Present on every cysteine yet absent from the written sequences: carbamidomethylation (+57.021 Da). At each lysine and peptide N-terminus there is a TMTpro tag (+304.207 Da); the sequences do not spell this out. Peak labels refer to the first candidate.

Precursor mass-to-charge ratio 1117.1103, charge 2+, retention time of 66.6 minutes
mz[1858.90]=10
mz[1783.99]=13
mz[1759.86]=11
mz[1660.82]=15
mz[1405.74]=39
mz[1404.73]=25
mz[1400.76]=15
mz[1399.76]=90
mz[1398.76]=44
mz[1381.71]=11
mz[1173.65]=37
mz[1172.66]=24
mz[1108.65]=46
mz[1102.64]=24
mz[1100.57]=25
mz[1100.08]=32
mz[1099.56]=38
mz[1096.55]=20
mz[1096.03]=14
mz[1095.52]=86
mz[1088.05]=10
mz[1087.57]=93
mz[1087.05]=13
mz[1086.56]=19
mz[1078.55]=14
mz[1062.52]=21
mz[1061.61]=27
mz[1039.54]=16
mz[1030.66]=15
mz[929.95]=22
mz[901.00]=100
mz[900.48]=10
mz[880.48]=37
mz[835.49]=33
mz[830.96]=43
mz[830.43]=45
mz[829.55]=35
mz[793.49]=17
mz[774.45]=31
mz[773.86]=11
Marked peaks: 773.86 is b12 2+, 829.55 is y9, 830.43 is b13 2+, 835.49 is b5, 900.48 is y18 2+, 1061.61 is b7, 1062.52 is b7 iso1, 1172.66 is y12, 1381.71 is y14-NH3, 1398.76 is y14, 1404.73 is b10
Assignment: ESTGRPELTEAAIVVSGGR
Posterior probability: 90%
Formula: C88[13C]7H162N26[15N]2O33
Error: +1.2 ppm
Intensity explained: 23%
Bond coverage: 6 of 18
Precursor neutral mass: 2232.206 Da

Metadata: The biological source of the sample is Streptomyces formicae. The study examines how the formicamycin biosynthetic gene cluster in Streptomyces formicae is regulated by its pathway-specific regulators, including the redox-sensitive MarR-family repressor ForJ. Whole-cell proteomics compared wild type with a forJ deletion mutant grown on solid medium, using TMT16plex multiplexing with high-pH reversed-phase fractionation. Recorded for this sample: material: whole-cell biomass; medium: SFM agar; time: 5 days growth. The sample was digested using trypsin. Measured on Orbitrap Eclipse (CID). Fragment masses are of low resolution, good to about 0.5 m/z.